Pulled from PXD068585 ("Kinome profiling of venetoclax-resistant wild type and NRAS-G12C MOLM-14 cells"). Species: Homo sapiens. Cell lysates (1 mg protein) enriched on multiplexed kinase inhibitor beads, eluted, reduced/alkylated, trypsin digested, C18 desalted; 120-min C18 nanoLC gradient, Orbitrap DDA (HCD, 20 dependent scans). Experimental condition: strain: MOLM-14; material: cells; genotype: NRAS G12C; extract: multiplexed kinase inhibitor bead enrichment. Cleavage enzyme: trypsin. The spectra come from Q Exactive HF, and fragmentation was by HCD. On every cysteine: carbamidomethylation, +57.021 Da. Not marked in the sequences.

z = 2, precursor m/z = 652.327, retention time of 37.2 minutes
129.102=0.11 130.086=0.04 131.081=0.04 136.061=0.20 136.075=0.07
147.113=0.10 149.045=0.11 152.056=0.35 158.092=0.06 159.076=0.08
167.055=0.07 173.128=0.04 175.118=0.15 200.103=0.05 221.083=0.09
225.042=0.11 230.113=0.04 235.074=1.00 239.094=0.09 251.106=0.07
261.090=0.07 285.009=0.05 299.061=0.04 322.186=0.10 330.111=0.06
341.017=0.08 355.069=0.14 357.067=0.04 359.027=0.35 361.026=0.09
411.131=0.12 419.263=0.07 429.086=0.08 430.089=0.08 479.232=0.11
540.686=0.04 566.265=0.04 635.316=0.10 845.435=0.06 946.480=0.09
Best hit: SAAQTADGGGLVEK, strong, 85%
Modifications: none; Chemical formula: C53H90N16O22; Calculated mass: 1302.6416 Da; Bonds covered: 5 of 13; Neutral mass: 1302.639 Da; Cleavage: one end was not made by the enzyme
Annotation:
ion	m/z
y1	147.113
y9	845.435
y10	946.480
b2	159.076
b3	230.113
y1-H2O	129.102
y1-NH3	130.086
a2	131.081